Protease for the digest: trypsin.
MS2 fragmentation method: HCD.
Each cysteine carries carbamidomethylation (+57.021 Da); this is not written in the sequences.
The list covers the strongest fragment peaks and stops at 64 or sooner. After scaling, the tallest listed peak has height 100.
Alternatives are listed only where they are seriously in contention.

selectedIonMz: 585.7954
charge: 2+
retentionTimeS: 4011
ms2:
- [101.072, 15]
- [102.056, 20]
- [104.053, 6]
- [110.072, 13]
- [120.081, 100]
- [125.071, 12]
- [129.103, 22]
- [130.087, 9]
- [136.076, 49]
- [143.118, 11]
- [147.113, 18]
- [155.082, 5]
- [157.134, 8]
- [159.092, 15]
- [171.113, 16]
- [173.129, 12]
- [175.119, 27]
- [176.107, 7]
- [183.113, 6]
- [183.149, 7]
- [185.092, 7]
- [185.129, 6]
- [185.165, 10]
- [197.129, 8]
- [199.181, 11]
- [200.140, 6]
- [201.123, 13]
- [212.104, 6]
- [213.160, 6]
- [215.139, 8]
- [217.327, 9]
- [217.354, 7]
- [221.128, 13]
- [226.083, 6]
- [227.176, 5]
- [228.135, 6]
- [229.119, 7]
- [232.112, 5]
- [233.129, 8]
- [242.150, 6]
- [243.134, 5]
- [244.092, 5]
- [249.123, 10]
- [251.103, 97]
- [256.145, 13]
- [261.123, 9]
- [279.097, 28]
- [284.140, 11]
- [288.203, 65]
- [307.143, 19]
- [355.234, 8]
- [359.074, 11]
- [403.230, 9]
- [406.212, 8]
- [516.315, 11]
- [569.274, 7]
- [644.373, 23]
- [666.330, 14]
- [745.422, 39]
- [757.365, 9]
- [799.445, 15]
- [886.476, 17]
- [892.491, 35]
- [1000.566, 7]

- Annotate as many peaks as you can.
  y1 +R 175.119, y2 +I 288.203, y3 +D 403.230, y4 +I 516.315, y5 +Q 644.373, y6 +T 745.422, y7 +F 892.491, b2 +DY 279.097, a2 251.103, internal-ID-CO 201.123, internal-FT-CO 221.128, internal-ID 229.119, internal-QI 242.150, internal-FT 249.123, imm(Q) 101.072, imm(F) 120.081, imm(Y) 136.076

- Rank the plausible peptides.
  DYFTQIDIR
P(correct): 99%
Other possibilities: nothing close

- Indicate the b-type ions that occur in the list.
  b2.

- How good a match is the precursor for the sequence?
  The calculated value is m/z 585.7931, and the resulting error is +3.9 ppm.

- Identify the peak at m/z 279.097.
  The m/z 279.097 peak is b2, meaning the first 2 residues (DY), charge 1+.